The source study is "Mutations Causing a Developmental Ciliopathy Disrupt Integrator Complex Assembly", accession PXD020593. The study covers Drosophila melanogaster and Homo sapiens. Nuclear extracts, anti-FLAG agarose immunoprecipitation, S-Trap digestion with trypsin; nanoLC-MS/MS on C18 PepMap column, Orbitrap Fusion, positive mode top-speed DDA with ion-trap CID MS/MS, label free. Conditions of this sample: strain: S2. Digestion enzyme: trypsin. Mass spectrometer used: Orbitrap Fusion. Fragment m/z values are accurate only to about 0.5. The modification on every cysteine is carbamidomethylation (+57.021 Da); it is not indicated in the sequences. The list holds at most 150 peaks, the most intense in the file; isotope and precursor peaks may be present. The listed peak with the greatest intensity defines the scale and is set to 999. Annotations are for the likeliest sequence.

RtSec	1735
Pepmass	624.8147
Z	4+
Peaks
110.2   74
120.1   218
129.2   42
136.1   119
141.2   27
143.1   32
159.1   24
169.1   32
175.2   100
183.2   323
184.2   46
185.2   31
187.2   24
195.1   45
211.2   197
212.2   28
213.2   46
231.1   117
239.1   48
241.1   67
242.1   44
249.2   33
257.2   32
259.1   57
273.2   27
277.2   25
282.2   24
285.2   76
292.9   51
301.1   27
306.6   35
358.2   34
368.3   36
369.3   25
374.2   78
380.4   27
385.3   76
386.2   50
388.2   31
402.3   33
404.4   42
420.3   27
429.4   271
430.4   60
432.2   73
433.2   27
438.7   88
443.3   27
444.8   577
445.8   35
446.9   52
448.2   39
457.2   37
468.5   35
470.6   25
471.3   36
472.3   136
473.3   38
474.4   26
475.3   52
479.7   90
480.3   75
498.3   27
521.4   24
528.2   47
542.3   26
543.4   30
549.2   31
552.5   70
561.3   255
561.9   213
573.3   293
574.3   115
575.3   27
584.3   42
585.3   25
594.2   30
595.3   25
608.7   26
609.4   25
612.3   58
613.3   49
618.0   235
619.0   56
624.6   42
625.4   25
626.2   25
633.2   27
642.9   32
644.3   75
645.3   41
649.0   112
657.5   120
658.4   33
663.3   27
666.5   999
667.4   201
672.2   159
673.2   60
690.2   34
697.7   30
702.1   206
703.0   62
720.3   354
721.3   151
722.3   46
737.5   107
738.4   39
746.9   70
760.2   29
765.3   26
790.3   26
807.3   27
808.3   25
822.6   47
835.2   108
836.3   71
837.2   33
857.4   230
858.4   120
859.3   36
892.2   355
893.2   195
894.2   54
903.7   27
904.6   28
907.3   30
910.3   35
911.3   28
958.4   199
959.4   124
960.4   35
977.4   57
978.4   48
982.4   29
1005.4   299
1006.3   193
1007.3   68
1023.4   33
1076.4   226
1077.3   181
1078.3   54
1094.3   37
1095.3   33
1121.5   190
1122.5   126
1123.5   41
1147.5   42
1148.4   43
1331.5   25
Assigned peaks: {"175.2": "y1 +R", "385.3": "y3 +PI", "472.3": "y4 +S", "573.3": "y5 +T", "720.3": "y6 +F", "857.4": "y7 +H", "429.4": "y7^2", "958.4": "y8 +T", "479.7": "y8^2", "1121.5": "y9 +Y", "561.3": "y9^2", "618.0": "y10^2 +I", "1331.5": "y11 +P", "666.5": "y11^2", "444.8": "y11^3", "702.1": "y12^2 +A", "737.5": "y13^2 +A", "259.1": "b2 +EE", "690.2": "b5 +FFH", "910.3": "b7 +YG", "1023.4": "b8 +L", "657.5": "y11-H2O^2", "672.2": "b5-H2O", "835.2": "b6-H2O", "892.2": "b7-H2O", "1005.4": "b8-H2O", "1076.4": "b9-H2O", "231.1": "a2", "120.1": "imm F", "136.1": "imm Y", "473.3": "y4+i", "574.3": "y5+i", "673.2": "b5-H2O+i", "721.3": "y6+i", "836.3": "b6-H2O+i", "858.4": "y7+i", "893.2": "b7-H2O+i", "959.4": "y8+i", "1006.3": "b8-H2O+i", "1077.3": "b9-H2O+i", "1122.5": "y9+i"}
Leading candidate: EEFFHYGLAAPIYTHFTSPIR - 0.99
Mods: none; Calculated monoisotopic mass: 2495.2274 Da; Share of listed intensity explained: 60%; Backbone bonds with an ion: 15 of 20; Observed mass: 2495.230 Da; Residues whose order the peaks leave open: F3-H5, Y6-G7, P19-I20